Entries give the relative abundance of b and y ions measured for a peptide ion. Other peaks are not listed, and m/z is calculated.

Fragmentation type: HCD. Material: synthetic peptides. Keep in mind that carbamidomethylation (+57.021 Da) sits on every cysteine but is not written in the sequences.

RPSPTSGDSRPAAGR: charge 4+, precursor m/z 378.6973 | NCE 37
	175.12(140) (y(1)+)
	232.14(50) (y(2)+)
	236.14(120) (y(5)++)
	254.16(569) (b(2)+)
	303.18(70) (y(3)+)
	314.19(60) (y(6)++)
	341.19(679) (b(3)+)
	357.70(999) (y(7)++)
	374.21(70) (y(4)+)
	415.22(80) (y(8)++)
	438.25(20) (b(4)+)
	443.73(110) (y(9)++)
	471.27(779) (y(5)+)
	487.24(260) (y(10)++)
	537.77(40) (y(11)++)
	539.29(40) (b(5)+)

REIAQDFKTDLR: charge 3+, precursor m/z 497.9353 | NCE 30
	175.12(150) (y(1)+)
	235.64(10) (b(4)++)
	286.15(30) (b(2)+)
	288.20(999) (y(2)+)
	299.67(20) (b(5)++)
	316.69(130) (y(5)++)
	357.18(20) (b(6)++)
	390.22(360) (y(6)++)
	399.24(110) (b(3)+)
	403.23(70) (y(3)+)
	447.74(30) (y(7)++)
	470.27(190) (b(4)+)
	494.76(10) (b(8)++)
	504.28(519) (y(4)+)
	545.29(60) (b(9)++)
	547.29(20) (y(9)++)
	598.33(110) (b(5)+)
	602.80(480) (b(10)++)
	632.37(230) (y(5)+)
	659.34(20) (b(11)++)
	668.35(20) (y(11)++)
	713.36(779) (b(6)+)
	779.44(60) (y(6)+)
	860.43(190) (b(7)+)
	894.47(60) (y(7)+)

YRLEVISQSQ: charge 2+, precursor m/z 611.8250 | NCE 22
	147.08(340) (y(1)+)
	234.11(719) (y(2)+)
	320.17(50) (b(2)+)
	362.17(90) (y(3)+)
	387.73(30) (b(6)++)
	431.25(10) (b(7)++)
	433.26(10) (b(3)+)
	449.20(470) (y(4)+)
	495.27(50) (b(8)++)
	530.29(20) (y(9)++)
	538.79(150) (b(9)++)
	562.28(210) (y(5)+)
	661.37(340) (b(5)+)
	774.45(999) (b(6)+)
	861.48(220) (b(7)+)
	903.48(30) (y(8)+)
	989.54(769) (b(8)+)
	1059.58(40) (y(9)+)
	1076.57(450) (b(9)+)

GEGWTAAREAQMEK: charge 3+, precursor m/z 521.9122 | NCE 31
	147.11(100) (y(1)+)
	187.07(210) (b(2)+)
	244.09(10) (b(3)+)
	276.16(40) (y(2)+)
	407.20(40) (y(3)+)
	446.22(10) (y(7)++)
	481.74(50) (y(8)++)
	517.26(170) (y(9)++)
	535.25(10) (y(4)+)
	567.78(519) (y(10)++)
	606.29(20) (y(5)+)
	660.82(130) (y(11)++)
	689.33(999) (y(12)++)
	709.31(10) (b(13)++)
	962.47(10) (y(8)+)
	1033.51(10) (y(9)+)
	1134.56(20) (y(10)+)

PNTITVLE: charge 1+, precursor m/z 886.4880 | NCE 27
	212.10(266) (b(2)+)
	261.14(202) (y(2)+)
	313.15(999) (b(3)+)
	426.23(519) (b(4)+)
	527.28(683) (b(5)+)
	626.35(759) (b(6)+)
	739.43(316) (b(7)+)

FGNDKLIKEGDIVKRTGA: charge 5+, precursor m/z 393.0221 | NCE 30
	147.08(33) (y(2)+)
	205.10(67) (b(2)+)
	248.12(33) (y(3)+)
	266.66(50) (y(5)++)
	316.20(200) (y(6)++)
	319.14(33) (b(3)+)
	372.74(400) (y(7)++)
	391.89(100) (y(11)+++)
	404.23(300) (y(4)+)
	406.54(17) (b(11)+++)
	429.59(83) (y(12)+++)
	430.25(100) (y(8)++)
	434.17(67) (b(4)+)
	458.76(383) (y(9)++)
	467.28(100) (y(13)+++)
	509.98(200) (y(14)+++)
	523.29(616) (b(9)++)
	532.32(999) (y(5)+)
	548.32(400) (y(15)+++)
	562.26(33) (b(5)+)
	586.34(33) (y(16)+++)
	587.33(766) (y(11)++)
	609.31(50) (b(11)++)
	631.39(466) (y(6)+)
	643.88(233) (y(12)++)
	675.35(50) (b(6)+)
	700.42(166) (y(13)++)
	744.47(83) (y(7)+)
	788.43(17) (b(7)+)
	859.50(17) (y(8)+)
	916.52(100) (y(9)+)
	1045.57(100) (b(9)+)
	1173.66(17) (y(11)+)